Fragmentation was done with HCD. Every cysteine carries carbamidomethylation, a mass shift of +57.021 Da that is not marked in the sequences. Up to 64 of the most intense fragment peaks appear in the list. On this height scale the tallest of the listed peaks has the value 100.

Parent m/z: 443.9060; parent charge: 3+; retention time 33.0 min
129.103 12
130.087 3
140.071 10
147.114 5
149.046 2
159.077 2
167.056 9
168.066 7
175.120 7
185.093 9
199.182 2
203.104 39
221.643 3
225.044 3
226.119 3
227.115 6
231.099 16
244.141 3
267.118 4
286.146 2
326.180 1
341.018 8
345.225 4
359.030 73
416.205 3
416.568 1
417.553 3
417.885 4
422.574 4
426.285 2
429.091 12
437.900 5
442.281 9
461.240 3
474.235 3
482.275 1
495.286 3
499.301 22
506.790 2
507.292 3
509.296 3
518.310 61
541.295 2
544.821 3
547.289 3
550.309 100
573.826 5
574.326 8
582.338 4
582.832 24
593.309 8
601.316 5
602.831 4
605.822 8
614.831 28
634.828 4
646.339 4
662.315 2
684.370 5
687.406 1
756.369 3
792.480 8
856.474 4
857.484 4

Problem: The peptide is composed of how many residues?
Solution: 12 residues.

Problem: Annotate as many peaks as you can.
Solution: 175.120: y1; 345.225: y3; 442.281: y4; 221.643: y4^2; 499.301: y5; 646.339: y6; 856.474: y8; 506.790: y9^2; 550.309: y10^2; 614.831: y11^2; 231.099: b2; 474.235: b4; 286.146: b5^2; 684.370: b6; 416.205: b7^2; 482.275: y5-NH3; 582.338: y6-CH4SO; 792.480: y8-CH4SO; 518.310: y10-CH4SO^2; 582.832: y11-CH4SO^2; 605.822: y11-H2O^2; 203.104: a2; 422.574: parent-CH4SO^3; 437.900: parent-H2O^3; 244.141: internal SR; 507.292: y9^2 isotope; 857.484: y8 isotope

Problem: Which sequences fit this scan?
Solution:
1. TESRPLM(ox)GPGIR, 99%

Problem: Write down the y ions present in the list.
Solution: y1, y3, y4, y5, y6, y8, y9, y10 and y11.

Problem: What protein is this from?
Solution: ATP-sensitive inward rectifier potassium channel 10 (KCNJ10, P78508), residues 15 to 26.